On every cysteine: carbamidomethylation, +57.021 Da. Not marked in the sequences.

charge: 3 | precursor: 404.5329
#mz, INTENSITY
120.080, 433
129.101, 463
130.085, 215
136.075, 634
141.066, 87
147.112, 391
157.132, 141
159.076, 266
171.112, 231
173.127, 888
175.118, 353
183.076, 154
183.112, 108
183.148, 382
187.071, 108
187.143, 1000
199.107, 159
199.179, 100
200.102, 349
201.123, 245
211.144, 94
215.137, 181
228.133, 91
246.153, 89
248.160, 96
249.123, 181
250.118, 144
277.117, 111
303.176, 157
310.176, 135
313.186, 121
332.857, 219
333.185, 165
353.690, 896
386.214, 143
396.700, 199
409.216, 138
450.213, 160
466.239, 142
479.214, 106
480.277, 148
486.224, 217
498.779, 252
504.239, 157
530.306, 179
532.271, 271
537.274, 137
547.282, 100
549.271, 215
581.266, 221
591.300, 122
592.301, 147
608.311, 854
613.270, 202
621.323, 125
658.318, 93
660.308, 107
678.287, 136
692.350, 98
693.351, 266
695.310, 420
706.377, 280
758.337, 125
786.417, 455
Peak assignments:
- 136.08: Y immonium
- 175.12: y1+
- 183.08: b2-NH3+
- 200.10: b2+
- 303.18: y2+
- 313.19: b3+
- 386.21: y3-CH4SO+
- 450.21: y3+
- 549.27: y4-CH4SO+
- 613.27: y4+
Candidate sequences:
1) AQLASQYM(ox)QR | 90%
Modifications: oxidation on M8; Molecular formula: C50H82N16O17S; Calculated monoisotopic mass: 1210.5765 Da; Mass error: +0.3 ppm; Matched intensity: 16%; Bond coverage: 6 of 9; Order not fixed by the main ion series: A1-Q2, A4-Q6

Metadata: Sample species: Caenorhabditis elegans. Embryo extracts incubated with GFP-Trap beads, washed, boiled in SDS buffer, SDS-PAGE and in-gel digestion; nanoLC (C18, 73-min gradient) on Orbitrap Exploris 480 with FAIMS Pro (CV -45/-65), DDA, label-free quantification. Recorded for this sample: material: embryos; treatment: heat stress (26 °C); extract: GFP-Trap immunoprecipitation. Protease for the digest: trypsin. Tandem mass spectra were obtained on Orbitrap Exploris 480 by means of HCD fragmentation.